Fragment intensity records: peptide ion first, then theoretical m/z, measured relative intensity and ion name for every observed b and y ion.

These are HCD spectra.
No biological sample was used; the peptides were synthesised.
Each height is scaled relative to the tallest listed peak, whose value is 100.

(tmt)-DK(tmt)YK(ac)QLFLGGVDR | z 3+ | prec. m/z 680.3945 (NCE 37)
175.119|77.00 [y1]  290.146|3.00 [y2]  345.197|21.00 [b1]  351.731|8.00 [b2^2+]
433.263|10.00 [b3^2+]  446.236|5.00 [y4]  503.257|29.00 [y5]  518.316|46.00 [b4^2+]
582.345|100.00 [b5^2+]  616.341|31.01 [y6]  638.887|66.02 [b6^2+]  712.421|50.98 [b7^2+]
763.410|38.99 [y7]  768.963|18.99 [b8^2+]  797.474|11.00 [b9^2+]  825.985|17.00 [b10^2+]
847.993|18.01 [y12^2+]  875.519|3.00 [b11^2+]  876.494|18.99 [y8]  933.032|27.00 [b12^2+]
1004.552|16.00 [y9]  1035.624|6.00 [b4]  1163.682|3.00 [b5]  1174.658|5.00 [y10]

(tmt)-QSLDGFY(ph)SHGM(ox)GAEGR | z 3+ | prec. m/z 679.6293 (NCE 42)
120.081|87.99 [Imm-F]  175.119|40.99 [y1]  232.140|83.01 [y2]  358.229|50.98 [b1]
361.183|12.00 [y3]  415.682|15.00 [y8^2+]  432.220|12.00 [y4]  445.261|56.01 [b2]
459.198|3.00 [y9^2+]  489.242|72.02 [y5]  558.345|28.00 [b3]  636.277|4.00 [y6]
672.795|6.00 [b9^2+]  673.372|100.00 [b4]  693.298|21.00 [y7]  701.306|10.00 [b10^2+]
730.393|89.99 [b5]  830.357|3.00 [y8]  877.462|54.98 [b6]  917.389|3.00 [y9]
1120.491|14.00 [b7]  1207.523|6.00 [b8]

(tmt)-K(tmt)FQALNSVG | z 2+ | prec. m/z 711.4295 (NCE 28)
175.108|2.00 [y2]  262.140|1.00 [y3]  376.183|1.00 [y4]  467.300|16.00 [b4^2+]
523.842|30.00 [b5^2+]  580.863|56.98 [b6^2+]  587.428|5.00 [b1]  624.379|100.00 [b7^2+]
673.913|64.01 [b8^2+]  734.497|2.00 [b2]  862.555|4.00 [b3]  933.592|4.00 [b4]
1046.676|7.00 [b5]  1160.719|3.00 [b6]  1247.751|1.00 [b7]

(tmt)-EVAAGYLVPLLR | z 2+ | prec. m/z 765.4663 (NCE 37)
175.119|73.00 [y1]  288.203|6.00 [y2]  359.213|100.00 [b1]  401.287|2.00 [y3]
458.281|54.98 [b2]  498.340|46.00 [y4]  529.318|48.00 [b3]  597.408|11.00 [y5]
600.355|33.01 [b4]  657.377|42.99 [b5]  710.492|12.00 [y6]  820.440|83.98 [b6]
873.556|10.00 [y7]  930.577|36.01 [y8]  933.524|87.01 [b7]  1001.614|38.99 [y9]
1032.593|62.99 [b8]  1072.651|60.99 [y10]  1129.646|1.00 [b9]  1171.720|58.01 [y11]
1242.729|5.00 [b10]

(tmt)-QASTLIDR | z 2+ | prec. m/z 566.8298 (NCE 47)
175.119|100.00 [y1]  290.146|7.00 [y2]  309.184|1.00 [y5^2+]  358.229|42.99 [b1]
403.230|3.00 [y3]  429.266|12.00 [b2]  516.298|15.00 [b3]  617.346|25.00 [b4]
704.394|3.00 [y6]  730.430|8.00 [b5]  775.431|5.00 [y7]  958.541|2.00 [b7]

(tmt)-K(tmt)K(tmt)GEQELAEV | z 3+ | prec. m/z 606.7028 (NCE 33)
118.086|21.96 [y1]  247.129|9.76 [y2]  294.218|2.44 [b1^2+]  318.166|4.88 [y3]
472.847|4.88 [b2^2+]  565.879|17.08 [b4^2+]  629.908|14.64 [b5^2+]  694.429|100.00 [b6^2+]
750.971|75.64 [b7^2+]  786.490|82.97 [b8^2+]  851.011|41.48 [b9^2+]

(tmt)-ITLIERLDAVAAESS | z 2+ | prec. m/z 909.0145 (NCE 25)
193.082|6.00 [y2]  322.124|4.00 [y3]  343.254|23.00 [b1]  393.162|4.00 [y4]
444.302|8.00 [b2]  464.199|9.00 [y5]  557.386|6.00 [b3]  592.366|54.00 [b8^2+]
627.885|6.00 [b9^2+]  634.304|9.00 [y7]  670.470|6.00 [b4]  677.419|25.00 [b10^2+]
712.937|26.00 [b11^2+]  748.456|33.01 [b12^2+]  799.513|12.00 [b5]  812.977|100.00 [b13^2+]
856.493|52.00 [b14^2+]  1018.516|2.00 [y10]  1068.698|3.00 [b7]  1147.559|4.00 [y11]
1183.725|6.00 [b8]  1254.762|3.00 [b9]  1260.643|3.00 [y12]  1353.830|7.00 [b10]
1424.867|4.00 [b11]  1474.775|8.00 [y14]

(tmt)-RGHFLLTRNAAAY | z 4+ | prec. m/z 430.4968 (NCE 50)
182.081|100.00 [y1]  193.639|12.00 [b1^2+]  222.150|4.00 [b2^2+]  253.118|5.00 [y2]
290.679|26.00 [b3^2+]  364.214|52.00 [b4^2+]  386.271|11.00 [b1]  404.251|18.01 [b8^3+]
420.756|66.02 [b5^2+]  443.293|13.00 [b2]  477.298|32.01 [b6^2+]  527.822|8.00 [b7^2+]
580.352|15.00 [b3]  605.872|3.00 [b8^2+]  727.420|7.00 [b4]  840.504|6.00 [b5]
953.588|2.00 [b6]

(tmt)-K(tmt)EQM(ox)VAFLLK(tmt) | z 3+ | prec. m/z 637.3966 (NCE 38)
294.218|6.25 [b1^2+]  358.739|32.30 [b2^2+]  376.276|100.00 [y1]  422.768|71.88 [b3^2+]
489.360|97.90 [y2]  496.286|53.12 [b4^2+]  545.820|34.38 [b5^2+]  581.339|61.47 [b6^2+]
602.444|62.50 [y3]  654.873|38.55 [b7^2+]  711.415|16.66 [b8^2+]  716.471|5.21 [b2]
749.512|68.75 [y4]  767.957|6.25 [b9^2+]  820.549|59.38 [y5]  844.529|39.58 [b3]
919.618|13.54 [y6]

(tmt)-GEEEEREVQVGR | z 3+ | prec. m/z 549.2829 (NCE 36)
175.119|24.00 [y1]  232.140|11.00 [y2]  287.192|3.00 [b1]  331.209|11.00 [y3]
416.234|15.00 [b2]  422.243|25.00 [y7^2+]  459.267|21.00 [y4]  480.235|12.00 [b6^2+]
486.765|100.00 [y8^2+]  544.757|12.00 [b7^2+]  545.277|33.01 [b3]  551.286|18.01 [y9^2+]
558.336|22.00 [y5]  594.291|15.00 [b8^2+]  615.807|14.00 [y10^2+]  658.320|45.00 [b9^2+]
674.319|56.98 [b4]  680.329|2.00 [y11^2+]  687.378|25.00 [y6]  707.854|13.00 [b10^2+]
736.365|35.01 [b11^2+]  803.362|14.00 [b5]

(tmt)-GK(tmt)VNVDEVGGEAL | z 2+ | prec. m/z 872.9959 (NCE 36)
132.102|5.00 [y1]  203.139|8.00 [y2]  536.332|100.00 [b6^2+]  600.853|96.00 [b7^2+]
644.450|5.00 [b2]  650.387|32.01 [b8^2+]  678.898|29.00 [b9^2+]  707.409|37.01 [b10^2+]
743.518|4.00 [b3]  771.930|42.99 [b11^2+]  807.449|11.00 [b12^2+]  857.561|5.00 [b4]
956.629|3.00 [b5]  1071.656|10.00 [b6]  1200.699|8.00 [b7]  1299.767|3.00 [b8]
1356.789|2.00 [b9]

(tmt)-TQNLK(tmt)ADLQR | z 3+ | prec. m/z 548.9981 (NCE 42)
175.119|95.02 [y1]  303.178|9.00 [y2]  331.218|17.00 [b1]  416.262|100.00 [y3]
459.276|17.00 [b2]  480.295|3.00 [y6^2+]  522.334|22.00 [b5^2+]  531.289|7.00 [y4]
536.837|4.00 [y7^2+]  557.853|8.00 [b6^2+]  573.319|24.00 [b3]  593.859|5.00 [y8^2+]
602.326|9.00 [y5]  615.366|81.01 [b7^2+]  657.888|6.00 [y9^2+]  671.908|6.00 [b8^2+]
686.403|9.00 [b4]  735.938|11.00 [b9^2+]  959.584|3.00 [y6]  1186.711|1.00 [y8]

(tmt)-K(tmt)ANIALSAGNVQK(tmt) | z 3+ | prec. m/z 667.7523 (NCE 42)
294.218|5.00 [b1^2+]  329.736|7.00 [b2^2+]  376.276|38.99 [y1]  386.758|100.00 [b3^2+]
443.300|48.00 [b4^2+]  478.818|85.01 [b5^2+]  504.334|36.01 [y2]  535.360|27.00 [b6^2+]
578.876|17.00 [b7^2+]  587.428|9.00 [b1]  603.403|11.00 [y3]  614.395|5.00 [b8^2+]
615.374|5.00 [y10^2+]  642.906|8.00 [b9^2+]  658.465|3.00 [b2]  699.927|4.00 [b10^2+]
717.446|5.00 [y4]  772.508|18.99 [b3]  774.467|12.00 [y5]  845.504|7.00 [y6]
885.592|9.00 [b4]  932.536|11.00 [y7]  956.629|12.00 [b5]  1045.620|3.00 [y8]
1069.713|3.00 [b6]  1116.657|2.00 [y9]  1156.745|2.00 [b7]

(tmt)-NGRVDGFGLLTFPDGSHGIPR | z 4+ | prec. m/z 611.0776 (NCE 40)
175.119|22.00 [y1]  272.172|27.00 [y2]  279.172|4.00 [b3^2+]  290.172|23.00 [y5^2+]
333.688|2.00 [y6^2+]  344.213|2.00 [b1]  362.198|10.00 [y7^2+]  385.256|7.00 [y3]
386.219|39.99 [b5^2+]  395.200|2.00 [y11^3+]  401.235|2.00 [b2]  414.730|6.00 [b6^2+]
419.712|5.00 [y8^2+]  442.277|48.00 [y4]  468.238|16.00 [y9^2+]  488.264|7.00 [b7^2+]
516.775|64.99 [b8^2+]  557.336|5.00 [b3]  573.317|100.00 [b9^2+]  579.336|18.01 [y5]
629.859|58.01 [b10^2+]  680.383|30.00 [b11^2+]  705.380|5.00 [y13^2+]  723.390|46.00 [y7]
753.917|6.00 [b12^2+]  771.431|7.00 [b5]  828.453|2.00 [b6]  838.417|28.00 [y8]
859.957|2.00 [b14^2+]  935.469|56.98 [y9]  1032.542|15.00 [b8]  1082.538|6.00 [y10]
1145.626|15.00 [b9]  1183.585|5.00 [y11]  1258.711|3.00 [b10]  1359.758|2.00 [b11]